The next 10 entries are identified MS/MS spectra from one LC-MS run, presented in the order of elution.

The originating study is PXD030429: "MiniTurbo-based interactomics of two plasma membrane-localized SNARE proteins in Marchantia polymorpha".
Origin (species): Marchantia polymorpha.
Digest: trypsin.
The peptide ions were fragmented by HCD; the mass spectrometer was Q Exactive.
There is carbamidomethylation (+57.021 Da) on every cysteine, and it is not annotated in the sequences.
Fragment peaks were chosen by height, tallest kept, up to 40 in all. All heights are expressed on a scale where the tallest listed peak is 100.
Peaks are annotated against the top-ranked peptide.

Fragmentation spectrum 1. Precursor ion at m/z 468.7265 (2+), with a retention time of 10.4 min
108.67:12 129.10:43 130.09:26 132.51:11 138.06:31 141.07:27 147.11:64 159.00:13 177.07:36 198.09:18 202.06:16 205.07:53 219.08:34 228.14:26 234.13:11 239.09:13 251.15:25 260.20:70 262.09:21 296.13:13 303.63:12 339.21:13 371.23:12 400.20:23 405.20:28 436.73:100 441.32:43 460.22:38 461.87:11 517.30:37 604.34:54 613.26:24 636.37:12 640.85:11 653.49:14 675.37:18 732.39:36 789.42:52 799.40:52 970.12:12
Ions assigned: y1 +K = 147.11, y2 +L = 260.20, y5 +GAE = 517.30, y6 +S = 604.34, y7 +A = 675.37, y8 +G = 732.39, y9 +G = 789.42, b2 +M[+15.9949]G = 205.07, b3 +G = 262.09, y1-H2O = 129.10, y1-NH3 = 130.09, y3-H2O = 371.23, b2-CH4SO = 141.07, b3-CH4SO = 198.09, a2 = 177.07, precursor-CH4SO++ = 436.73, precursor-NH3++ = 460.22
Candidates, best first:
- M[+15.9949]GGASGAELK - 99%
Molecular formula: C37H65N11O15S
Backbone bonds with an ion: 7 of 9

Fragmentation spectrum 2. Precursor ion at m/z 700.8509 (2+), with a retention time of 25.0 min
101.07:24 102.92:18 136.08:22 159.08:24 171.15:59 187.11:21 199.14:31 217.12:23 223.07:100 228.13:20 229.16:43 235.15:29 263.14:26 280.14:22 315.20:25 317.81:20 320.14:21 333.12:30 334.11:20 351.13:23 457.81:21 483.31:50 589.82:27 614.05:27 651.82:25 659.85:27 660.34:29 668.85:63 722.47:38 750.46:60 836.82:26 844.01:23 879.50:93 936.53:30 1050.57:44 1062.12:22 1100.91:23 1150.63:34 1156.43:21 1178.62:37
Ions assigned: y2 +M[+15.9949]G = 223.07, y3 +Q = 351.13, b2 +VV = 199.14, b4 +QR = 483.31, b7 +PAV = 750.46, b8 +E = 879.50, b9 +G = 936.53, b10 +N = 1050.57, b11 +Q = 1178.62, b11++ = 589.82, y2-CH4SO = 159.08, y3-H2O = 333.12, y3-NH3 = 334.11, a2 = 171.15, a7 = 722.47, a11 = 1150.63, precursor-CH4SO++ = 668.85, VQ internal = 228.13, immonium Q = 101.07
Candidates, best first:
- VVQRPAVEGNQM[+15.9949]G - 99%
Molecular formula: C57H97N19O20S
Backbone bonds with an ion: 7 of 12
Protein: ATP-dependent Clp protease proteolytic subunit (AXG93_1433s1320, A0A176WA01)
Taxon: Marchantia polymorpha

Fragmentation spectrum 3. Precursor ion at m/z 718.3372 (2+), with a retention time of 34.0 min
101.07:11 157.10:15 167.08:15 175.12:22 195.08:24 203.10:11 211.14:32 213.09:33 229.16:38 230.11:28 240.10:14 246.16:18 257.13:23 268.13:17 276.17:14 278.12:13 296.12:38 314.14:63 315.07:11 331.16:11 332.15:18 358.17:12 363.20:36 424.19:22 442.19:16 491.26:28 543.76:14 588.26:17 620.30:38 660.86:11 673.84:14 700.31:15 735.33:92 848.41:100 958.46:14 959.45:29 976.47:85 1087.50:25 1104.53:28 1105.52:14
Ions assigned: y1 +R = 175.12, y2 +T = 276.17, y3 +S = 363.20, y4 +Q = 491.26, y5 +E = 620.30, y6 +D = 735.33, y7 +L = 848.41, y8 +Q = 976.47, y9 +Q = 1104.53, b3 +[+42.0106]-STT = 332.15, b5 +QQ = 588.26, y8-H2O = 958.46, y8-NH3 = 959.45, y9-NH3 = 1087.50, y9-H2O++ = 543.76, b2-H2O = 213.09, b3-H2O = 314.14, b4-H2O = 442.19, a2 = 203.10, TQ internal = 230.11, QQ internal = 257.13, TTQ internal = 331.16, immonium Q = 101.07
Candidates, best first:
- [+42.0106]-STTQQLDEQSTR - 99%
Molecular formula: C56H94N18O26
Backbone bonds with an ion: 9 of 11
Protein: RNA polymerase subunit H/Rpb5 C-terminal domain-containing protein (AXG93_392s1230, A0A176WRX7)
Taxon: Marchantia polymorpha

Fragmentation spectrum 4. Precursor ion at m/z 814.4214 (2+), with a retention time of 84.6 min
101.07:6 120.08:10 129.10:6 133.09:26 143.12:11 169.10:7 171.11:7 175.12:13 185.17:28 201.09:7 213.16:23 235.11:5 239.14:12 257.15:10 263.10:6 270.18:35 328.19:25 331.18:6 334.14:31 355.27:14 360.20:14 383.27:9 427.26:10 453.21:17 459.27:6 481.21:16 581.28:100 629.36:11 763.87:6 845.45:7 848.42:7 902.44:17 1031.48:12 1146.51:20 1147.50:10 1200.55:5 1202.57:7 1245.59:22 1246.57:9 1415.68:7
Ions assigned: y1 +R = 175.12, y3 +GQ = 360.20, y4 +V = 459.27, y8 = 902.44, y9 +E = 1031.48, y10 +D = 1146.51, y11 +V = 1245.59, y13 +GI = 1415.68, b2 +LV = 213.16, b3 +G = 270.18, b4 +I = 383.27, a2 = 185.17, a4 = 355.27, IVD internal = 328.19, immonium Q = 101.07
Candidates, best first:
- LVGIVDESNNQVGQR - 99%
Molecular formula: C67H114N22O25
Backbone bonds with an ion: 9 of 14
Protein: SART-1 family protein DOT2 (AXG93_4776s1070, A0A176VUA6)
Taxon: Marchantia polymorpha

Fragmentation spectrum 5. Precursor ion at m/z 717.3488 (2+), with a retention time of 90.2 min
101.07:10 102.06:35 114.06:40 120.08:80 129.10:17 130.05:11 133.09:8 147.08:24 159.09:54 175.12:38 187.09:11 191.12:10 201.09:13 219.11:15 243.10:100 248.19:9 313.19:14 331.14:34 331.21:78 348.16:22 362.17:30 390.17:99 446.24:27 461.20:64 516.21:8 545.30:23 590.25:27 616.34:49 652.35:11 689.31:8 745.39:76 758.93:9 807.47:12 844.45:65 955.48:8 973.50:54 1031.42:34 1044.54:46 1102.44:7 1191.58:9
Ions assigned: y1 +R = 175.12, y3 +GV = 331.21, y4 +D = 446.24, y5 +V = 545.30, y6 +A = 616.34, y7 +E = 745.39, y8 +V = 844.45, y9 +E = 973.50, y10 +A = 1044.54, b1 +[+42.0106]-A = 114.06, b2 +E = 243.10, b3 +F = 390.17, b4 +A = 461.20, b5 +E = 590.25, b6 +V = 689.31, y9-H2O = 955.48, a3 = 362.17, FA-CO internal = 191.12, AE internal = 201.09, FA internal = 219.11, EFA internal = 348.16, immonium E = 102.06, immonium F = 120.08
Candidates, best first:
- [+42.0106]-AEFAEVEAVDGVR - 99%
Molecular formula: C62H96N16O23
Backbone bonds with an ion: 11 of 12

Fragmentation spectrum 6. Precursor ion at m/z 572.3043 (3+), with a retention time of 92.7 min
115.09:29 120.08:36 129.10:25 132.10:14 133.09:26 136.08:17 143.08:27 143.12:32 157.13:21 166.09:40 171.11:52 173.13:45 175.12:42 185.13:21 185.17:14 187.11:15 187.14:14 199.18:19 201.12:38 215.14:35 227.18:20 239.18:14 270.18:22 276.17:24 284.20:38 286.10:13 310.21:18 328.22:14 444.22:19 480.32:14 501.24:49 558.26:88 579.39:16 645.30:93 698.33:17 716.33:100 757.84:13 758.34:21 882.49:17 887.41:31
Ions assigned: y1 +R = 175.12, y4 +GPD = 444.22, y5 +G = 501.24, y6 +G = 558.26, y7 +S = 645.30, y8 +A = 716.33, b2 +VA = 171.11, b3 +I = 284.20, y8-H2O = 698.33, b5-H2O = 480.32, b6-H2O = 579.39, b9-H2O = 882.49, a2 = 143.12, AI-CO internal = 157.13, TV-CO internal = 173.13, AI internal = 185.13, VS internal = 187.11, LT-CO internal = 187.14, IL-CO internal = 199.18, TV internal = 201.12, LT internal = 215.14, IL internal = 227.18, ILT-H2O internal = 310.21, ILT internal = 328.22
Candidates, best first:
- VAILTVSDTVASGGGPDR - 90%
Molecular formula: C72H123N21O27
Backbone bonds with an ion: 8 of 17

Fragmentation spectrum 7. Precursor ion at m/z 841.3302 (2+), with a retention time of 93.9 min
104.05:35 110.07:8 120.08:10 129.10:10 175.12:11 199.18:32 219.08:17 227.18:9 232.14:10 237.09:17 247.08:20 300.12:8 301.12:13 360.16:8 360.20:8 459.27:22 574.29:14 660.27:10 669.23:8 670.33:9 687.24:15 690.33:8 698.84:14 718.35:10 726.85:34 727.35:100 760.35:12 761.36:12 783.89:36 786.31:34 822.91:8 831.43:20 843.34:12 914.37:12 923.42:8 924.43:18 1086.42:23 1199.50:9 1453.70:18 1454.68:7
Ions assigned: y2 +MS = 237.09, b6 = 687.24, b7 +V = 786.31, b8 +G = 843.34, b9 +A = 914.37, b11 +GD = 1086.42, b12 +I = 1199.50, y2-H2O = 219.08, b6-H2O = 669.23, GAGD internal = 301.12, DIM internal = 360.16, immonium M = 104.05, immonium H = 110.07
Candidates, best first:
- HESDSMVGAGDIMDMS - 90%
Molecular formula: C65H104N18O28S3
Backbone bonds with an ion: 7 of 15

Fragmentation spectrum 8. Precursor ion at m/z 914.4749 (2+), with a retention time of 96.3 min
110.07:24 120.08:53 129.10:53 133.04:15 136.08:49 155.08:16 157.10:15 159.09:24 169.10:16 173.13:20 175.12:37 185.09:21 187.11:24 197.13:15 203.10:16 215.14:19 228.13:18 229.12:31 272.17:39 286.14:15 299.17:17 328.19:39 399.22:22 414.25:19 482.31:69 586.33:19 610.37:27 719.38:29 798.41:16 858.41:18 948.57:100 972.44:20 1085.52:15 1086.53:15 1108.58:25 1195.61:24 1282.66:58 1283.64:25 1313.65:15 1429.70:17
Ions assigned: y1 +R = 175.12, y2 +P = 272.17, y4 +PL = 482.31, y5 +Q = 610.37, y8 +PQL = 948.57, y9 +C = 1108.58, y10 +S = 1195.61, y11 +S = 1282.66, y12 +F = 1429.70, b2 +LD = 229.12, b3 +V = 328.19, b4 +A = 399.22, DVA internal = 286.14, immonium F = 120.08, immonium C(cam) = 133.04
Candidates, best first:
- LDVAFSSCPQLQPLPR - 99%
Molecular formula: C81H130N22O24S
Backbone bonds with an ion: 11 of 15
Protein: Sec23/Sec24 trunk domain-containing protein (AXG93_4601s1180, A0A176VYY2)
Taxon: Marchantia polymorpha

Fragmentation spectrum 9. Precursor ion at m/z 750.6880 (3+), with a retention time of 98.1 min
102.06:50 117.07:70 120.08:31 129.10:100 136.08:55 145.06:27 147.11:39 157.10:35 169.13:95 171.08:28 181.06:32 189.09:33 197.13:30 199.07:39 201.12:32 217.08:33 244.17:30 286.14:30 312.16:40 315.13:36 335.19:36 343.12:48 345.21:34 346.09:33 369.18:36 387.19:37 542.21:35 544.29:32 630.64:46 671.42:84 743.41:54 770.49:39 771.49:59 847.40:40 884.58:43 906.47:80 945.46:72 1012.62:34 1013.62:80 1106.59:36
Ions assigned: y1 +K = 147.11, y3 +ST = 335.19, y7 = 743.41, y8 +Y = 906.47, y10 +SI = 1106.59, y15++ = 847.40, y17++ +PV = 945.46, b2 +ES = 217.08, y1-H2O = 129.10, b2-H2O = 199.07, b4-H2O = 343.12, a1 = 102.06, a2 = 189.09, PVD internal = 312.16, DDD internal = 346.09, PVDDD internal = 542.21, immonium Y = 136.08
Candidates, best first:
- ESGSPVDDDLESIYASHLSTK - 90%
Molecular formula: C95H148N24O39
Backbone bonds with an ion: 8 of 20
Probable second peptide in the scan: VGETVELVGLRPTK, charge 2, m/z 749.44; its peaks: b2 = 157.10, b3 = 286.14, y3 = 345.21, b4 = 387.19, y6 = 671.42, y7 = 770.49, y9 = 1012.62

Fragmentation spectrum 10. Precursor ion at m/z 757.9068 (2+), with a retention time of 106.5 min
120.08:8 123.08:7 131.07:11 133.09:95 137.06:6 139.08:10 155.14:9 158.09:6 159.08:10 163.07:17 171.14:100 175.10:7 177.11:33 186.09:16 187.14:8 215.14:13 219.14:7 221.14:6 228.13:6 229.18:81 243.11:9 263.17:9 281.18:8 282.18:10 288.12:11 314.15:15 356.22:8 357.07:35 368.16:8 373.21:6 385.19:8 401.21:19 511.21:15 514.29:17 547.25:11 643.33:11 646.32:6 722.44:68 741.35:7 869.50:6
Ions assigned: y2 +SG = 163.07, y7 = 547.25, y8 +V = 646.32, b2 +IT = 215.14, b4 +GE = 401.21, b5 +I = 514.29, b8 +LEI = 869.50, a2 = 187.14, a4 = 373.21
Candidates, best first:
- ITGEILEIVAGANASG - 90%
Molecular formula: C65H111N17O24
Backbone bonds with an ion: 6 of 15